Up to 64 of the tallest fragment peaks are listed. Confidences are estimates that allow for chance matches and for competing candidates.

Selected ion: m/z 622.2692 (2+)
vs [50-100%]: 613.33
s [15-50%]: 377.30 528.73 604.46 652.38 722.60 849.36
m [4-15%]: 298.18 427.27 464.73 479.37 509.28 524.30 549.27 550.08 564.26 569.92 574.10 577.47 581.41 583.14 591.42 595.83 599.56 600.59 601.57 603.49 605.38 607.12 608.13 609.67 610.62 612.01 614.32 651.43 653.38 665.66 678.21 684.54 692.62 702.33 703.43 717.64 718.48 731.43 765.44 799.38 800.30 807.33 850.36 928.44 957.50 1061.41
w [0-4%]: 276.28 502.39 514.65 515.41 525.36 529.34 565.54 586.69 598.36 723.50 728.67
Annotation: 276.28 y2 | 298.18 b2-H2O | 377.30 y3 | 427.27 b3-H2O | 524.30 y4 | 525.36 y4 iso1 | 564.26 a4 | 574.10 b4-H2O | 613.33 prec-H2O^2 | 652.38 y5 | 702.33 b5-H2O | 703.43 b5-H2O iso1 | 799.38 y6 | 800.30 y6 iso1 | 849.36 b6-H2O | 928.44 y7
Peptide call: EWEM[+15.9949]QFTEK
Probability correct: 0.99
Modifications: oxidation on M4
Formula: C55H78N12O19S
Intensity explained: 39%
Bond coverage: 6 of 8

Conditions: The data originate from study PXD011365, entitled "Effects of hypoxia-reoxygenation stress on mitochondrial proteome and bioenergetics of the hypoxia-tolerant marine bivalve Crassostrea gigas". The analysed material came from Magallana gigas. The protein sample was treated with trypsin for digestion. Fragment masses are of low resolution, good to about 0.5 m/z.